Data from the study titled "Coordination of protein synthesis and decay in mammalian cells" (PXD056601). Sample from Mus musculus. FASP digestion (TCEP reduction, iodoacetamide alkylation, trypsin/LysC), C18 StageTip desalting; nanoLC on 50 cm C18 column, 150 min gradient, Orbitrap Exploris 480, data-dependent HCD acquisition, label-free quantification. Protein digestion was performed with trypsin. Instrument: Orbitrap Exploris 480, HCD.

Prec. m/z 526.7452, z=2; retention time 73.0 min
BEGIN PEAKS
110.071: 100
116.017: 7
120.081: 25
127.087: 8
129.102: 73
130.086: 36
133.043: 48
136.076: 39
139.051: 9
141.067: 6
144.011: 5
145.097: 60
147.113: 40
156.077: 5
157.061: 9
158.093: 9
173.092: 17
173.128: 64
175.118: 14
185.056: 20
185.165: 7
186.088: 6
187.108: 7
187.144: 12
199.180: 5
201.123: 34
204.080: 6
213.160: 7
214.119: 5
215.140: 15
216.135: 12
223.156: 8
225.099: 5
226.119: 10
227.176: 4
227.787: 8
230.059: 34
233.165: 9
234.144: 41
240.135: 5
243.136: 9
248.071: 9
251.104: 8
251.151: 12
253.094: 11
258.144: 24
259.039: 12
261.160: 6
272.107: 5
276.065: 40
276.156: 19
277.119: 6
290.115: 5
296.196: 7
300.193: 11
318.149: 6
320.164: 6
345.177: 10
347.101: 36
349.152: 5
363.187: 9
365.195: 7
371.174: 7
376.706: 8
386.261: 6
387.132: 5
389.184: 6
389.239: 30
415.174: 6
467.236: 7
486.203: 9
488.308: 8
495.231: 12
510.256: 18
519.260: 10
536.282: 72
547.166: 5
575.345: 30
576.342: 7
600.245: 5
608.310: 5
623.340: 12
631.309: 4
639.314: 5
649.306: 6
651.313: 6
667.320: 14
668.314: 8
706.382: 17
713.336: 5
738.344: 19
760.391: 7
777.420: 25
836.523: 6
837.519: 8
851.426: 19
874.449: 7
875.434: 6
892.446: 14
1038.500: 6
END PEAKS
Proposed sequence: C(cam)DAMSVLEK - 90%
Modifications: carbamidomethylation on C1
Chemical formula: C42H73N11O16S2
Precursor mass error: +7.6 ppm
Backbone bonds with an ion: 8 of 8
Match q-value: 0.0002
Protein match: Cytoplasmic dynein 1 light intermediate chain 2 (Dync1li2, Q6PDL0)
Protein's organism: Mus musculus
Neutral mass: 1051.476 Da
Fragment assignments:
m/z 129.102: y1-H2O
m/z 130.086: y1-NH3
m/z 133.043: a1
m/z 147.113: y1
m/z 248.071: a2
m/z 258.144: y2-H2O
m/z 272.107: int. AMS-H2O
m/z 276.065: b2
m/z 276.156: y2
m/z 290.115: int. AMS
m/z 300.193: int. SVL
m/z 318.149: int. MSV
m/z 345.177: y6-NH3 2+
m/z 347.101: b3
m/z 389.184: int. AMSV
m/z 389.239: y3
m/z 488.308: y4
m/z 547.166: b5-H2O
m/z 575.345: y5
m/z 706.382: y6
m/z 760.391: y7-NH3
m/z 777.420: y7
m/z 892.446: y8
Probably co-isolated: TANKDHLVNAYNHLFESK (4+), giving b2 173.092, y2 234.144, y3 363.187, y4 510.256, y5 623.340, b6 667.320